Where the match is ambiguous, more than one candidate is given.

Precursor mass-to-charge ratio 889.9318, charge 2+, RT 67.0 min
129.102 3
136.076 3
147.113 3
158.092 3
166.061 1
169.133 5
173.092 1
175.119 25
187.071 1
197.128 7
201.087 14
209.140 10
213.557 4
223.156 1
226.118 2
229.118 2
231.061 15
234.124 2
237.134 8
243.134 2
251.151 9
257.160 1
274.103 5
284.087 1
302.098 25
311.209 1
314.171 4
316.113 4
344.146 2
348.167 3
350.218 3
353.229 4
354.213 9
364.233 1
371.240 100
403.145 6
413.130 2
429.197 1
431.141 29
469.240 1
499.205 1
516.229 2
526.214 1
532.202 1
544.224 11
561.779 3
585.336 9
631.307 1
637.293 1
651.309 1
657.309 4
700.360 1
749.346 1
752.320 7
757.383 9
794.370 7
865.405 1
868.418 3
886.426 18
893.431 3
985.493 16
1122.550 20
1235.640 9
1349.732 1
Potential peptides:
1. DDAEIIHVEGDVDPVR - 0.99
Mods: none
Formula: C75H119N21O29
Precursor mass error: +0.4 ppm
Bond coverage: 12 of 15
Measured neutral mass: 1777.849 Da
Peptide ends: one end was not made by the enzyme
Peak labels: y1 (175.119), y3 (371.240), y5 (585.336), y6 (700.360), y7 (757.383), y8 (886.426), y9 (985.493), y10 (1122.550), y10++ (561.779), y11 (1235.640), b2 (231.061), b3 (302.098), b4 (431.141), b5 (544.224), b6 (657.309), b7 (794.370), b8 (893.431), y1-NH3 (158.092), y2-NH3 (257.160), y3-H2O (353.229), y3-NH3 (354.213), y4-NH3 (469.240), y8-H2O (868.418), b3-H2O (284.087), b4-H2O (413.130), b5-H2O (526.214), a3 (274.103), a4 (403.145), a5 (516.229), int. PV-CO (169.133), int. AE-CO (173.092), int. DA (187.071), int. PV (197.128), int. AE (201.087), int. HV-CO (209.140), int. IH-CO (223.156), int. VE (229.118), int. HV (237.134), int. EI (243.134), int. IH (251.151), int. AEI (314.171), int. DAE (316.113), int. IHV (350.218), int. IIH (364.233), int. DAEI (429.197)

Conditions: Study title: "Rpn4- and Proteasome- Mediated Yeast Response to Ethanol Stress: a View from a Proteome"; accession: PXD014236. Species: Saccharomyces cerevisiae. Recorded for this sample: medium: YPD. Proteolytic enzyme: trypsin. Mass spectrometer used: Q Exactive HF.